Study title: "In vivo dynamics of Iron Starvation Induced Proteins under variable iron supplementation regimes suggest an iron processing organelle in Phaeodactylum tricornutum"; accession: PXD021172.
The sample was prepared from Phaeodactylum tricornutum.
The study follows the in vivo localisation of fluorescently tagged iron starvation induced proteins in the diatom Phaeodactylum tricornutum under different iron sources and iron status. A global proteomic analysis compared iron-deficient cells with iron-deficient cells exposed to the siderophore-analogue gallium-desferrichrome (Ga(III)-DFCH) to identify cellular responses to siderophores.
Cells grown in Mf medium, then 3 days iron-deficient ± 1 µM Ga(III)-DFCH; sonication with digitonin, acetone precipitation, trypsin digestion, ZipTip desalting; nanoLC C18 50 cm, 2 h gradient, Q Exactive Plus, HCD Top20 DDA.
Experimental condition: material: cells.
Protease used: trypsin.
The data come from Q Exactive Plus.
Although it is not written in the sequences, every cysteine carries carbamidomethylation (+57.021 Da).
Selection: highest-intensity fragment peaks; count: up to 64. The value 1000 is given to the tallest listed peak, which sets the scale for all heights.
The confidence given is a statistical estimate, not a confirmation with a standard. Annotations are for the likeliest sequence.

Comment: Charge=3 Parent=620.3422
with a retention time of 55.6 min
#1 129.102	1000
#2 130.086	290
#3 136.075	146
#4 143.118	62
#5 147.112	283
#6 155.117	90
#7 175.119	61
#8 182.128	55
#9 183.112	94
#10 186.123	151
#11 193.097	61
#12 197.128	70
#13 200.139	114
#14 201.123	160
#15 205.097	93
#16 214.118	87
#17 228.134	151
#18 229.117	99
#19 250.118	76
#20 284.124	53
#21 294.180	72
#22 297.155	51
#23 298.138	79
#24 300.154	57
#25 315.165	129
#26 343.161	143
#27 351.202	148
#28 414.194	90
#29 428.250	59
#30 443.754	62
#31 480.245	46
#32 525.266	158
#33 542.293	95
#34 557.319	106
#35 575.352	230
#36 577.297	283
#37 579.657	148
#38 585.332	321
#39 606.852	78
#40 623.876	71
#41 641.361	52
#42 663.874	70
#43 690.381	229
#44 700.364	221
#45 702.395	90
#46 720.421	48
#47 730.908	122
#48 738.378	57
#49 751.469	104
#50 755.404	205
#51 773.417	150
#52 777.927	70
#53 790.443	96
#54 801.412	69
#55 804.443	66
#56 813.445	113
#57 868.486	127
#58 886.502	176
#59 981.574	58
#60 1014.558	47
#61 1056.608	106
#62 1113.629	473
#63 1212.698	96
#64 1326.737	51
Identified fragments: -
Assignment: not identified
Observed mass: 1858.005 Da